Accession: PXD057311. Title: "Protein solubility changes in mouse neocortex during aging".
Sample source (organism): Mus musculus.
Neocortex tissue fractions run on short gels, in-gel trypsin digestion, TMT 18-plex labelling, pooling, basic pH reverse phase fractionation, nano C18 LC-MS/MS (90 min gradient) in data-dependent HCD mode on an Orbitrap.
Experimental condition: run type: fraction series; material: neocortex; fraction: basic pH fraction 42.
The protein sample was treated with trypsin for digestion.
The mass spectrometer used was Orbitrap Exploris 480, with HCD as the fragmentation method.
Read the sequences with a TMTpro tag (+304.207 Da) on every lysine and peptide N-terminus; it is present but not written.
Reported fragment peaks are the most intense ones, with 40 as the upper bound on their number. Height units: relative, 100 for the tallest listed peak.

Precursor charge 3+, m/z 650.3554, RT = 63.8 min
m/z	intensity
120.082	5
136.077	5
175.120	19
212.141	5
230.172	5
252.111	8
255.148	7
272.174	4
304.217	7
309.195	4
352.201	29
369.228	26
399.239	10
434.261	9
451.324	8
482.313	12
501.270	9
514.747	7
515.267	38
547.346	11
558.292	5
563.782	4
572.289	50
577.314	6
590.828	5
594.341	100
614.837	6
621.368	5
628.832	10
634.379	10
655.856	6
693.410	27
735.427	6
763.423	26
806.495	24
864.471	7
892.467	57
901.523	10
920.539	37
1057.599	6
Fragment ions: 175.120 y1 +R | 272.174 y2 +P | 369.228 y3 +P | 594.341 y5 +PQ | 693.410 y6 +V | 806.495 y7 +L | 920.539 y8 +N | 1057.599 y9 +H | 434.261 b1 +E | 547.346 b2 +I | 634.379 b3 +S | 763.423 b4 +E | 892.467 b5 +E | 515.267 b6 2+ +H | 572.289 b7 2+ +N | 628.832 b8 2+ +L | 255.148 y2-NH3 | 352.201 y3-NH3 | 577.314 y5-NH3 | 735.427 a4 | 864.471 a5 | 252.111 int HN
Top candidate: EISEEHNLVPQPPR - confident, 99%
PTMs: only the fixed ones
Chemical formula: C79[13C]7H138N22[15N]2O27
Precursor mass error: +5.4 ppm
Bonds covered: 12 of 13
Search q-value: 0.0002
Taxon: Mus musculus
Stretches of unproven order: P10-Q11